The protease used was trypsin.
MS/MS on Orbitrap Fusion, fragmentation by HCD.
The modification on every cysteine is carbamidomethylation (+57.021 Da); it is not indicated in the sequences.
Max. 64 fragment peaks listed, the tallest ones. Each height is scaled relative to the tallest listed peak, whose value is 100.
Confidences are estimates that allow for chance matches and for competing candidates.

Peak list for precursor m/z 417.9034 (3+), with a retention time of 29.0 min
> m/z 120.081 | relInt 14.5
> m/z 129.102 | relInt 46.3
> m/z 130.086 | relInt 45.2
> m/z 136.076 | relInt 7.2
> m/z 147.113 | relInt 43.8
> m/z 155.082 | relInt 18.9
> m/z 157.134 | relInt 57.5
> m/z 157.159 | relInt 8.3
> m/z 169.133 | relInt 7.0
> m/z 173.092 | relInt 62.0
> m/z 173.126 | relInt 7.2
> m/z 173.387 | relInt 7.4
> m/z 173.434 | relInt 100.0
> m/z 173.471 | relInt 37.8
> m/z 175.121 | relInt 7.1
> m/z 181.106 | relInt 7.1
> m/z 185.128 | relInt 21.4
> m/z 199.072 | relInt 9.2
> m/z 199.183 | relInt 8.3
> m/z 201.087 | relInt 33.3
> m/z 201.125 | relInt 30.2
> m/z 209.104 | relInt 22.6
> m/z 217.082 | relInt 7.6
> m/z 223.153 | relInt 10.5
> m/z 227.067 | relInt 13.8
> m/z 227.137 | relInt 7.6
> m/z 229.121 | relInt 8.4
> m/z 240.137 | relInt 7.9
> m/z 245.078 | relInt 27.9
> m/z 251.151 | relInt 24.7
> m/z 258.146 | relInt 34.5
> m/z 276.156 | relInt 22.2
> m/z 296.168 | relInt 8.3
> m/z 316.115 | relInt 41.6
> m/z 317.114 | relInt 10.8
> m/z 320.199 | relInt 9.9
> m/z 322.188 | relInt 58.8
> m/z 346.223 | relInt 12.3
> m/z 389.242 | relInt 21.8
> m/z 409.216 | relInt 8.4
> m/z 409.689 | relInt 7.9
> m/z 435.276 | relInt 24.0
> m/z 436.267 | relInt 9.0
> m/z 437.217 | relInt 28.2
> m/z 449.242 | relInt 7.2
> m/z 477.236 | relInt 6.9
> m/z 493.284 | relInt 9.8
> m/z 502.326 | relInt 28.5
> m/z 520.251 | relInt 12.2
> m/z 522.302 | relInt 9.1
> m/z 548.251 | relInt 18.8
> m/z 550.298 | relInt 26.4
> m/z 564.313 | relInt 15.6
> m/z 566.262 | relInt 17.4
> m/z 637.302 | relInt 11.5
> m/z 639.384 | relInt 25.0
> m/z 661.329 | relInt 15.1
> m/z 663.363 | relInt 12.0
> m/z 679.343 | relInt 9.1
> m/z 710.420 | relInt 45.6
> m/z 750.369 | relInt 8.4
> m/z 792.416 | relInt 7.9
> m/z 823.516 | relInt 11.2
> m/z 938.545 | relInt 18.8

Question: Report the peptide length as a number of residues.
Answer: Residue count: 11.

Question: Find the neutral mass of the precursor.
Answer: It comes to 1250.688 Da, via (m/z − 1.00728) × 3.

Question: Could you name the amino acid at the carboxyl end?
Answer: K (lysine).

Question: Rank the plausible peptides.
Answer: LAEDIAHLIEK, probability 99%

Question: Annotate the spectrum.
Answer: {"322.188": "internal-IAH", "157.134": "a2", "129.102": "y1-H2O", "710.420": "y6", "130.086": "y1-NH3", "147.113": "y1", "316.115": "internal-AED", "258.146": "y2-H2O", "502.326": "y4", "437.217": "internal-DIAH", "639.384": "y5", "276.156": "y2", "389.242": "y3", "185.128": "b2", "938.545": "y8", "823.516": "y7", "320.199": "y5++", "750.369": "b7"}

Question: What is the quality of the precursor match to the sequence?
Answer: The calculated m/z is 417.9030, so the error is +1.1 ppm.

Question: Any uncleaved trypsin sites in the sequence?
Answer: No missed cleavages.

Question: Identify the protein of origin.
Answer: Phosphoglucosamine mutase (glmM, Q8R6A7), residues 439 to 449.

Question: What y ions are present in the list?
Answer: y1, y2, y3, y4, y5, y6, y7 and y8.